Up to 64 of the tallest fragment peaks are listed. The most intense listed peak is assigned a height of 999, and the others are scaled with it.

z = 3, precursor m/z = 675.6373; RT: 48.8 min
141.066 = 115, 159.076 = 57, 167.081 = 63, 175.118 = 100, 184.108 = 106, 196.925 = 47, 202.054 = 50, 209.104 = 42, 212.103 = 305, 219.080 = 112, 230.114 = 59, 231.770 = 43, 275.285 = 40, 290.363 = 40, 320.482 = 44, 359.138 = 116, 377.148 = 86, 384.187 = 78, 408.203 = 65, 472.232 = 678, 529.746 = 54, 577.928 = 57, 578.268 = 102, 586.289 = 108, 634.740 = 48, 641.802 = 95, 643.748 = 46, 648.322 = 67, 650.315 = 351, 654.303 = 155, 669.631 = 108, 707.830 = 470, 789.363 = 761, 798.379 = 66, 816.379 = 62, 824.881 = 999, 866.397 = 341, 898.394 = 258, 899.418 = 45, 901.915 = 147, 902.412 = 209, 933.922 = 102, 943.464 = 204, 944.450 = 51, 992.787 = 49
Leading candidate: GTAM(ox)AYDQIDGAPEERER
Reliability: confident
Other possibilities: n/a
Mods: oxidation on M4; Matched intensity: 86%; Cleavages seen: 11 of 17; From protein: Elongation factor Tu (tuf, A0ABN3ZL50); Precursor neutral mass: 2023.890 Da
Interpreted peaks: 141.066 is b2-H2O | 159.076 is b2 | 175.118 is y1 | 212.103 is b3-H2O | 219.080 is AM(ox) internal | 230.114 is b3 | 359.138 is b4-H2O | 377.148 is b4 | 384.187 is b5-CH4SO | 408.203 is y6^2+ | 472.232 is y8^2+ | 529.746 is y9^2+ | 586.289 is y10^2+ | 641.802 is y11-NH3^2+ | 650.315 is y11^2+ | 654.303 is prec-CH4SO^3+ | 669.631 is prec-H2O^3+ | 707.830 is y12^2+ | 789.363 is y13^2+ | 798.379 is y6-NH3 | 824.881 is y14^2+ | 866.397 is y15-CH4SO^2+ | 898.394 is y15^2+ | 901.915 is y16-CH4SO^2+ | 902.412 is y16-CH4SO^2+ iso1 | 933.922 is y16^2+ | 943.464 is y8

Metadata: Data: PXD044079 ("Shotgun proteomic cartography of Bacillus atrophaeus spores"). Sampled organism(s): Bacillus atrophaeus ATCC 9372. Recorded for this sample: strain: ATCC 9372; material: spores; extract: SDS-PAGE single band, trypsin digest. Digest: trypsin. Mass spectrometer used: Q Exactive HF.